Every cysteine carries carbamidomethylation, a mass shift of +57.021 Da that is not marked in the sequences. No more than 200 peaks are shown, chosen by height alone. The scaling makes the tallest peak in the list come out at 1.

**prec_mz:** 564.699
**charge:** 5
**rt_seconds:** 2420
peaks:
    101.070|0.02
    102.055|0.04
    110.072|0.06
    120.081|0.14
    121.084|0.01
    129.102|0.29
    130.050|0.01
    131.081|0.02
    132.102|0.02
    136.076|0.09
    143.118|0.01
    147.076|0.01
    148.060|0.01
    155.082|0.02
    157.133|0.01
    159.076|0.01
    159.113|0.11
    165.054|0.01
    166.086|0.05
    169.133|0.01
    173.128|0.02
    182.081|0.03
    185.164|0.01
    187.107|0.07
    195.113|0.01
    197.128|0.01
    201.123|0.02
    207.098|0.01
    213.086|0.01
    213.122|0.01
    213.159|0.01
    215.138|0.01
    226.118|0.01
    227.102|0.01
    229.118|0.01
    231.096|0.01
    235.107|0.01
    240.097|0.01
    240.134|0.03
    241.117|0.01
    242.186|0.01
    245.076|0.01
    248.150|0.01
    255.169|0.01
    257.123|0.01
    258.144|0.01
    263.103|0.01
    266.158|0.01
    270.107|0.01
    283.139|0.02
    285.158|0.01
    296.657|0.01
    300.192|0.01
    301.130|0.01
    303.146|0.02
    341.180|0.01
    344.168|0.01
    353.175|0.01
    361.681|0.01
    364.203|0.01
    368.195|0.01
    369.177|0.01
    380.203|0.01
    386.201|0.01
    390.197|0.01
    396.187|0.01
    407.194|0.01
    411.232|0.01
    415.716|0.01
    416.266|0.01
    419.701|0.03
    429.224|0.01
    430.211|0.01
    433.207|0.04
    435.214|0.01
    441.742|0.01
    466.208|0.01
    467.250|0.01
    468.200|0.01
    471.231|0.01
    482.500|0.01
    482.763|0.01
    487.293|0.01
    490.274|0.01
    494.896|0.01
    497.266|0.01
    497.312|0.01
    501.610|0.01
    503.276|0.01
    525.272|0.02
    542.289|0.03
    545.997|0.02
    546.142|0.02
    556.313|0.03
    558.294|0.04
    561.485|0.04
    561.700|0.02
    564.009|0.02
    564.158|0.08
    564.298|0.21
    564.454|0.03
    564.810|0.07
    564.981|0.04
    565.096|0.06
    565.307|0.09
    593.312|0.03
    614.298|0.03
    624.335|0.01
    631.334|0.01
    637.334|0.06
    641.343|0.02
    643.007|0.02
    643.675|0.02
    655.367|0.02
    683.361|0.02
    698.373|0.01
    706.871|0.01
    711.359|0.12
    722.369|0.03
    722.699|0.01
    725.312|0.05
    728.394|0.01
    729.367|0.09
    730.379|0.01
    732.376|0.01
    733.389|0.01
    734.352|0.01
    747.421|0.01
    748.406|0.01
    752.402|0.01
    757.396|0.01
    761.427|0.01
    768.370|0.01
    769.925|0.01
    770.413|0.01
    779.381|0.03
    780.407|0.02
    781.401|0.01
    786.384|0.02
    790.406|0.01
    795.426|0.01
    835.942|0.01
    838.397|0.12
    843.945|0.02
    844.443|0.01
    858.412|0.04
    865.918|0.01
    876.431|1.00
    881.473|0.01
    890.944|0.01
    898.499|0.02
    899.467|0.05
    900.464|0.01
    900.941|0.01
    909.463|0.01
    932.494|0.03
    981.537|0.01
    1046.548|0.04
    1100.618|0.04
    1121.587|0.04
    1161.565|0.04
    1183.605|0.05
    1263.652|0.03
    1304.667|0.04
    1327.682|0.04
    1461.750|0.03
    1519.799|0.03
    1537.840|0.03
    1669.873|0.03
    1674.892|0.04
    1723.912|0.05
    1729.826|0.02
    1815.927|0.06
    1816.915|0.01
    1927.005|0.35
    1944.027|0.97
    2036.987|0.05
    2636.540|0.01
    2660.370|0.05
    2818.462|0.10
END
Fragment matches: 166.086 = y1 +F | 303.146 = y2 +H | 466.208 = y3 +Y | 722.369 = y5 +QK | 361.681 = y5²⁺ | 779.381 = y6 +G | 390.197 = y6²⁺ | 876.431 = y7 +P | 2036.987 = y16 | 258.144 = b2 +KE | 386.201 = b3 +Q | 542.289 = b5 +GV | 655.367 = b6 +L | 898.499 = b8 +KD | 1537.840 = b13 | 1944.027 = b16 +KYD | 1327.682 = b22²⁺ | 353.175 = y5-NH3²⁺ | 430.211 = y7-NH3²⁺ | 240.134 = b2-H2O | 241.117 = b2-NH3 | 368.195 = b3-H2O | 369.177 = b3-NH3 | 525.272 = b5-NH3 | 881.473 = b8-NH3 | 1927.005 = b16-NH3 | 155.082 = internal PG | 185.164 = internal VL-CO | 213.086 = internal DP | 213.159 = internal VL | 235.107 = internal DF-CO | 242.186 = internal LK | 263.103 = internal DF | 266.158 = internal HK | 270.107 = internal DPG | 283.139 = internal PGQ | 301.130 = internal YH | 380.203 = internal KNH | 407.194 = internal KYD | 411.232 = internal PGQK | 429.224 = internal HKY | 711.359 = internal PGQKYH | 101.070 = imm(Q) | 102.055 = imm(E) | 110.072 = imm(H) | 120.081 = imm(F) | 136.076 = imm(Y) | 121.084 = imm(F) 13C
First choice: KEQGVLKDFLKNHKYDPGQKYHF
How sure: 99%
Bond coverage: 13 of 22; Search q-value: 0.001; Species: Mus musculus

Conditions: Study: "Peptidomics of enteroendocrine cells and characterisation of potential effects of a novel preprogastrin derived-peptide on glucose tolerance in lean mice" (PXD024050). The sample analysed here came from Mus musculus. The spectra come from peptides that were not subjected to protease digestion. Instrument: Q Exactive.